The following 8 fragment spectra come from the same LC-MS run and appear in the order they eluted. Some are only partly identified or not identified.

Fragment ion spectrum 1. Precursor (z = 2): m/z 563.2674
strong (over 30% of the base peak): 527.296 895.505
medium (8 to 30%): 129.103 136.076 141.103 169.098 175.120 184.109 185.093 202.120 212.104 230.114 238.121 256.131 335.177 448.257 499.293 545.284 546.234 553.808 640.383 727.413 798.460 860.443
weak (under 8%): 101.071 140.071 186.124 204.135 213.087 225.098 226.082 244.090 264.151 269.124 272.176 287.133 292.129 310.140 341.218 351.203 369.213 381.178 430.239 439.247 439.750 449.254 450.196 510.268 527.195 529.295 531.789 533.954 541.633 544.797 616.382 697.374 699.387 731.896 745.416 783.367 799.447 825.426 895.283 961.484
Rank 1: [+42.0106]-SNVENDHIR (85%)
Chemical formula: C45H72N16O18
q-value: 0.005
Taxon: Acididesulfobacillus acetoxydans
Residues the ladder does not order: S1-N2, E4-I8
Marked peaks:
175.120  y(1)
783.367  y(6)
244.090  b(2)
226.082  b(2)-H2O
Apparently also in the isolation window: QTPASLPPASR, 2+, precursor 562.81. Ions: b(2) 230.114, y(4) 430.239, y(5) 527.296, y(7) 727.413, y(9) 895.505

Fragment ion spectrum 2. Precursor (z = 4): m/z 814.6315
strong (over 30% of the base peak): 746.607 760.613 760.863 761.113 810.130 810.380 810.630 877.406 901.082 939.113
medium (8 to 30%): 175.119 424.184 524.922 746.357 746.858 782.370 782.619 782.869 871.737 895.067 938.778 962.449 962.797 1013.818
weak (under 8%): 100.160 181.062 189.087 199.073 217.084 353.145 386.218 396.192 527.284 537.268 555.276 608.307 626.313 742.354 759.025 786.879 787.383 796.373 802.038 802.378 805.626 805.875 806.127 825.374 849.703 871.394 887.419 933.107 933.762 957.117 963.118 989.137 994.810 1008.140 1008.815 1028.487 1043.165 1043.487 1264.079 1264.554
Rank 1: ESGPALAPEERSGEASDSEGRNEEASNPARR (90%)
Chemical formula: C128H207N45O55
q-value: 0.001
Taxon: Acididesulfobacillus acetoxydans
Residues the ladder does not order: P8-E9, R11-D17, S18-E24, A25-R30
Marked peaks:
175.119  y(1)
386.218  y(7)++
786.879  y(14)++
524.922  y(14)+++
759.025  y(21)+++
802.038  y(22)+++
877.406  y(24)+++
901.082  y(25)+++
938.778  y(26)+++
962.449  y(27)+++
994.810  y(28)+++
746.357  y(28)++++
1013.818  y(29)+++
760.613  y(29)++++
782.370  y(30)++++
217.084  b(2)
555.276  b(6)
626.313  b(7)
199.073  b(2)-H2O
353.145  b(4)-H2O
424.184  b(5)-H2O
537.268  b(6)-H2O
608.307  b(7)-H2O
189.087  a(2)
527.284  a(6)
810.130  p-H2O++++
810.380  p-NH3++++
746.607  y(28)++++ isotope
746.858  y(28)++++ 2nd isotope
760.863  y(29)++++ isotope
761.113  y(29)++++ 2nd isotope
782.619  y(30)++++ isotope
782.869  y(30)++++ 2nd isotope
787.383  y(14)++ isotope
802.378  y(22)+++ isotope
810.630  p-NH3++++ isotope
939.113  y(26)+++ isotope

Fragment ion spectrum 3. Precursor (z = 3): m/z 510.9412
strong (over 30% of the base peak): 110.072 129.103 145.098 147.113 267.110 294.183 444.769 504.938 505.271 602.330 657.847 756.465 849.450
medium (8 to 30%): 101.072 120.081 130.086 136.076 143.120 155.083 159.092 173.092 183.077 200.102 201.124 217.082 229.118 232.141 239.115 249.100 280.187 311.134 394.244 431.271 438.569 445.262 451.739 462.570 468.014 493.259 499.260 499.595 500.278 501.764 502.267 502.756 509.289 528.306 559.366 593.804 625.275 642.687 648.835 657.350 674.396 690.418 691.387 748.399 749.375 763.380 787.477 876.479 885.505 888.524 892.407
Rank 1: QAQWETLDKQRK (99%)
Chemical formula: C66H107N21O21
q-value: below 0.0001
Taxon: Acididesulfobacillus acetoxydans
Residues the ladder does not order: Q1-A2, Q10-R11
Marked peaks:
147.113  y(1)
431.271  y(3)
559.366  y(4)
280.187  y(4)++
674.396  y(5)
787.477  y(6)
394.244  y(6)++
888.524  y(7)
444.769  y(7)++
509.289  y(8)++
602.330  y(9)++
200.102  b(2)
129.103  y(1)-H2O
130.086  y(1)-NH3
500.278  y(8)-H2O++
593.804  y(9)-NH3++
657.350  y(10)-H2O++
657.847  y(10)-NH3++
183.077  b(2)-NH3
311.134  b(3)-NH3
625.275  b(5)-H2O
101.072  a(1)
504.938  p-H2O+++
505.271  p-NH3+++
201.124  internal-LD-CO
229.118  internal-LD
159.092  imm W

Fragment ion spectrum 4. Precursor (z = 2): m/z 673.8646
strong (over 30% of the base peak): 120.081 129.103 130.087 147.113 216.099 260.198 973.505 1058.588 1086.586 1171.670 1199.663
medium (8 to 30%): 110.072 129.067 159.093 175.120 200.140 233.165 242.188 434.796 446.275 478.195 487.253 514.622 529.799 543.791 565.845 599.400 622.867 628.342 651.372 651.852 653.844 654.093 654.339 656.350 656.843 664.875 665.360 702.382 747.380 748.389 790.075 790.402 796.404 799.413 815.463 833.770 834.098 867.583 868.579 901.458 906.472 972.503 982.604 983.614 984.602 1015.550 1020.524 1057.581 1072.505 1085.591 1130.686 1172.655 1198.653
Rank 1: GIRNPFTDSLAR (90%)
Chemical formula: C58H95N19O18
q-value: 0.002
Taxon: Acididesulfobacillus acetoxydans
Residues the ladder does not order: G1-R3, P5-D8, S9-A11
Marked peaks:
175.120  y(1)
446.275  y(4)
906.472  y(8)
1020.524  y(9)
901.458  b(8)
665.360  p-NH3++
120.081  imm F
Apparently also in the isolation window: TNFDLRPAGIIK, 2+, precursor 672.89. Ions: y(1) 147.113, b(2) 216.099, y(2) 260.198, b(4) 478.195, b(6) 747.380, y(8) 867.583, y(9) 982.604

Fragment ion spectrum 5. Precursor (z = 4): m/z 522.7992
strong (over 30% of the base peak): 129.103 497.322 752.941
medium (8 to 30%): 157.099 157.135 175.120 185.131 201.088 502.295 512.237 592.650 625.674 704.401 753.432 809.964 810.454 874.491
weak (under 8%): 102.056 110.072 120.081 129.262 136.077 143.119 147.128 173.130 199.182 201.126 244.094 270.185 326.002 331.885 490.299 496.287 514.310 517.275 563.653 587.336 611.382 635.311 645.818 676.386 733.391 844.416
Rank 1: GVLAENPGEIDPRKVLGPAR (99%)
Chemical formula: C91H154N28O28
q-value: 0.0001
Taxon: Acididesulfobacillus acetoxydans
Residues the ladder does not order: G1-V2, P7-E9, I10-D11, P12-L16, G17-A19
Marked peaks:
175.120  y(1)
497.322  y(9)++
331.885  y(9)+++
611.382  y(11)++
752.941  y(14)++
502.295  y(14)+++
809.964  y(15)++
874.491  y(16)++
157.099  b(2)
270.185  b(3)
563.653  b(16)+++
496.287  y(5)-NH3
129.103  a(2)
157.135  internal-LA-CO
185.131  internal-LA
201.088  internal-AE
244.094  internal-EN
512.237  internal-PGEID
102.056  imm E

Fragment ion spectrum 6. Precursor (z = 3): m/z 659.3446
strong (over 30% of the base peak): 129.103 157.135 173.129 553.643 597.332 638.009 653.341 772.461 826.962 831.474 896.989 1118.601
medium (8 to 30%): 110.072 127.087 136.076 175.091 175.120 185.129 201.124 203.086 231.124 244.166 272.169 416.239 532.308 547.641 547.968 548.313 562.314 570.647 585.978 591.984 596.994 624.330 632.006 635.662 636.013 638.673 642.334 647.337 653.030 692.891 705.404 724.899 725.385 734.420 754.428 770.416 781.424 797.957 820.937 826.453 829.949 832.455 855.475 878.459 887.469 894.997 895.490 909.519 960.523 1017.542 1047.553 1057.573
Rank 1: AMDPLKELM[+15.9949]ERTDRVR (90%)
Chemical formula: C81H142N26O27S2
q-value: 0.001
Taxon: Acididesulfobacillus acetoxydans
Residues the ladder does not order: K6-V15
Marked peaks:
175.120  y(1)
724.899  y(11)++
781.424  y(12)++
829.949  y(13)++
553.643  y(13)+++
887.469  y(14)++
591.984  y(14)+++
635.662  y(15)+++
203.086  b(2)
692.891  y(11)-CH4SO++
797.957  y(13)-CH4SO++
820.937  y(13)-H2O++
855.475  y(14)-CH4SO++
878.459  y(14)-H2O++
175.091  a(2)
638.009  p-CH4SO+++
653.341  p-H2O+++
Apparently also in the isolation window: ALGDIKSFKGEPPVRYLS, 3+, precursor 659.70. Ions: b(2) 185.129, y(6) 734.420, y(7) 831.474, b(8) 832.455, y(8) 960.523, y(9) 1017.542

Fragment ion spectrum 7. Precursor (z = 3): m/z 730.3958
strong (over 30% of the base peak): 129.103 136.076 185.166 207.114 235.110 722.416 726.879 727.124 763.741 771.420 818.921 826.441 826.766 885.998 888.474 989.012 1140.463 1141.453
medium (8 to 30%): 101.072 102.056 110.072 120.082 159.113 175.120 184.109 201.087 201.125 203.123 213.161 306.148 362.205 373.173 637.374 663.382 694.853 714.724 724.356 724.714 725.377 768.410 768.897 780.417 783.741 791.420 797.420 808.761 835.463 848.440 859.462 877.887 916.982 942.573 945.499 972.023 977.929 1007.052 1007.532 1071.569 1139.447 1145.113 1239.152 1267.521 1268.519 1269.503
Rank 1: LVSGPVTGLVGGSADRFVDGSAK (60%)
Marked peaks:
362.205  y(4)
818.921  y(17)++
916.982  y(19)++
945.499  y(20)++
989.012  y(21)++
213.161  b(2)
129.103  y(1)-H2O
201.125  y(2)-NH3
859.462  y(18)-H2O++
185.166  a(2)
724.714  p-NH3+++
120.082  imm F

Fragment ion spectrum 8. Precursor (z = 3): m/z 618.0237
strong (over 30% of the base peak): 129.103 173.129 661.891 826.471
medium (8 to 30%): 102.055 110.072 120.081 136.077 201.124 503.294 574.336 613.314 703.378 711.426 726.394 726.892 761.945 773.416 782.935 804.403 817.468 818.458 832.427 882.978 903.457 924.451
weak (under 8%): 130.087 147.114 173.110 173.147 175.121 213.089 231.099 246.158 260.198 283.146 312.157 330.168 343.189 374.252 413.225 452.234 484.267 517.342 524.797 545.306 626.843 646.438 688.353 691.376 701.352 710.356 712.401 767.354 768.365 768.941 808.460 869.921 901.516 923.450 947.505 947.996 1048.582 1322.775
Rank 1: SIETVSSDFLKSKGLIK (90%)
Chemical formula: C83H142N20O27
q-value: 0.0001
Taxon: Acididesulfobacillus acetoxydans
Residues the ladder does not order: S1-I2, S6-D8, F9-L15
Marked peaks:
147.114  y(1)
260.198  y(2)
517.342  y(9)++
1322.775  y(12)
661.891  y(12)++
711.426  y(13)++
761.945  y(14)++
826.471  y(15)++
201.124  b(2)
330.168  b(3)
129.103  y(1)-H2O
130.087  y(1)-NH3
817.468  y(15)-H2O++
312.157  b(3)-H2O
173.129  a(2)
213.089  internal-ET-H2O
231.099  internal-ET
102.055  imm E
120.081  imm F
Apparently also in the isolation window: RANAAEIEQLRQAIAEEAEKAR, 4+, precursor 617.58. Ions: y(1) 175.121, y(2) 246.158, y(3) 374.252, b(4) 413.225, b(5) 484.267, y(4) 503.294, y(5) 574.336, y(6) 703.378, b(7) 726.394, y(8) 903.457

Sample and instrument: Organism: Acididesulfobacillus acetoxydans. Digestion enzyme: trypsin. These are HCD spectra acquired on Orbitrap Exploris 480.